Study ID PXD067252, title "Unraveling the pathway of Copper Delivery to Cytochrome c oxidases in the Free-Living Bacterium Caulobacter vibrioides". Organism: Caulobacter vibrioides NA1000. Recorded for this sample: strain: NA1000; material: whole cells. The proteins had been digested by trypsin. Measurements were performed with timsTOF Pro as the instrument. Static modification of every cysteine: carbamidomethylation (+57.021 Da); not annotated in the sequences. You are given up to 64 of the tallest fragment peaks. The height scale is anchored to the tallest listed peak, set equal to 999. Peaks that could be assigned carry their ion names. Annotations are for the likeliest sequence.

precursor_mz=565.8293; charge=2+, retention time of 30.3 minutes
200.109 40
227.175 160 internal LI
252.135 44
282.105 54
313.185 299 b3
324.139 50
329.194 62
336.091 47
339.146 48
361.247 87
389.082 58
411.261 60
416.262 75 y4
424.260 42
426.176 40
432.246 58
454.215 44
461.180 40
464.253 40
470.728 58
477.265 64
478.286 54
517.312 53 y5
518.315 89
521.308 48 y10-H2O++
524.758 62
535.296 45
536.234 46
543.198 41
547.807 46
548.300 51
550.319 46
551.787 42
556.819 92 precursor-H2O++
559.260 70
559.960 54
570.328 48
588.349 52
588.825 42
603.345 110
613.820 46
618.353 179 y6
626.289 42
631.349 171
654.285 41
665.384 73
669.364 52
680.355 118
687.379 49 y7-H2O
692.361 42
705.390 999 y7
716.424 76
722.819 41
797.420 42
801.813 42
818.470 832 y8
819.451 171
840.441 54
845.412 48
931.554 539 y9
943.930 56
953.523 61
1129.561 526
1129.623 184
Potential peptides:
1. AQLISTTGALR	99%
Modifications: none | Mass error: -1.3 ppm | Intensity explained: 47% | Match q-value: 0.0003 | Species: Caulobacter vibrioides | Order not fixed by the main ion series: A1-Q2, G8-R11